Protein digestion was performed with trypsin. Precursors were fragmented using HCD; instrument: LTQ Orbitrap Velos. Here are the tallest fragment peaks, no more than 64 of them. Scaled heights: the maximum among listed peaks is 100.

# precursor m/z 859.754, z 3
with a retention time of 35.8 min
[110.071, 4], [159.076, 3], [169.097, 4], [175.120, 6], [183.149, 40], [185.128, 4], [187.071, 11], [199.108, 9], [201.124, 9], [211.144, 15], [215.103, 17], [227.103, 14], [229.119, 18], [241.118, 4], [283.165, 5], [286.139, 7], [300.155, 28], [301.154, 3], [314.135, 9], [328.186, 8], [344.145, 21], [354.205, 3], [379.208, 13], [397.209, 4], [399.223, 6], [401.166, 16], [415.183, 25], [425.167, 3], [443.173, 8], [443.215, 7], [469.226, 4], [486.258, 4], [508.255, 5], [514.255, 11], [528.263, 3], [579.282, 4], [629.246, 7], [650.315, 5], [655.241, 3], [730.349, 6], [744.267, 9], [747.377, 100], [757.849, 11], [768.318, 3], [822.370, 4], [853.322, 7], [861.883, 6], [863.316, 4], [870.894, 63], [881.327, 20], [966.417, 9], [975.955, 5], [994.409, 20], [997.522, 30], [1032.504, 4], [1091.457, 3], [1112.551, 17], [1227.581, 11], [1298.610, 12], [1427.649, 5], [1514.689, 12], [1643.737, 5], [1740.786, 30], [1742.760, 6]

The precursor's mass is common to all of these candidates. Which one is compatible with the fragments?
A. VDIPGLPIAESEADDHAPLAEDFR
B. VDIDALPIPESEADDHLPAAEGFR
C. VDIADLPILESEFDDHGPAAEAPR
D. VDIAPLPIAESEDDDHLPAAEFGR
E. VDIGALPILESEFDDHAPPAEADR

Answer: B

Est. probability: 0.99
What each peak is: 110.071 Imm-H; 159.076 int DA-CO; 169.097 int PA; 175.120 y1+; 183.149 int LP-CO; 185.128 int AL; 187.071 int DA; 199.108 int PE-CO; 201.124 int DI-CO; 211.144 int LP; 215.103 b2+; 227.103 int PE; 229.119 int DI; 300.155 int IDA; 314.135 int PES; 328.186 b3+; 344.145 int DID; 379.208 y3+; 397.209 int DALP; 415.183 int DIDA; 443.215 b4+; 486.258 a5+; 508.255 y4+; 514.255 b5+; 579.282 y5+; 629.246 int PESEAD; 730.349 y7-NH3+; 747.377 y7+; 757.849 y14++; 822.370 y15++; 861.883 y16-H2O++; 870.894 y16++; 975.955 y18++; 997.522 y9+; 1032.504 y19++; 1112.551 y10+; 1227.581 y11+; 1298.610 y12+; 1427.649 y13+; 1514.689 y14+; 1643.737 y15+; 1740.786 y16+